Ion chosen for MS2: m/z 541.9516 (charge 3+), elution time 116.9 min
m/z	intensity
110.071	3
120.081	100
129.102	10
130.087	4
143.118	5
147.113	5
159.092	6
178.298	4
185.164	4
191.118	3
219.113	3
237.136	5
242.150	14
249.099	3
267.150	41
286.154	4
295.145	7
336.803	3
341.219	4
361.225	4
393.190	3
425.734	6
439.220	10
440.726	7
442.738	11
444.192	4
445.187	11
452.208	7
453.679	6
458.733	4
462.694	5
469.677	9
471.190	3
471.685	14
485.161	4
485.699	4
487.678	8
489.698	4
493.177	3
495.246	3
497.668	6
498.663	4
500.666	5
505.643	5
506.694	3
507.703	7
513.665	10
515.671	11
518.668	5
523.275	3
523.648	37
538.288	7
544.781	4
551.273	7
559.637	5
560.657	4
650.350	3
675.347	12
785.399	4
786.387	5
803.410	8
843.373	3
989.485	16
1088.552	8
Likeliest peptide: FFAGIVWQHVYEK, 0.99
Theoretical neutral mass: 1622.8245 Da; Cleavages seen: 8 of 12; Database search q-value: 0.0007; Protein's organism: Homo sapiens; Measured neutral mass: 1622.833 Da
Ion assignments:
110.07  Imm-H
120.08  Imm-F
129.10  y1-H2O
130.09  y1-NH3
147.11  y1
159.09  Imm-W
191.12  FA-CO internal
219.11  FA internal
237.14  HV internal
242.15  AGI internal
267.15  a2
286.15  VW internal
295.15  b2
341.22  AGIV internal
439.22  y3
452.21  WQH internal
495.25  y7++
538.29  y4
544.78  y8++
551.27  VWQH internal
675.35  y5
785.40  y6-H2O
803.41  y6
989.49  y7
1088.55  y8

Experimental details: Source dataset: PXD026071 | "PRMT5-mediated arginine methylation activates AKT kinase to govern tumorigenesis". Source species: Homo sapiens. HA-AKT1 immunoprecipitated from transfected HEK293T cells, SDS-PAGE band excised, trypsin digested; EASY nLC 1200, C18 50 cm column, 180 min gradient; Orbitrap Fusion Lumos DDA with HCD; MaxQuant search. Digestion of the proteins employed trypsin. Fragmentation was carried out by HCD, with Orbitrap Fusion Lumos as the instrument.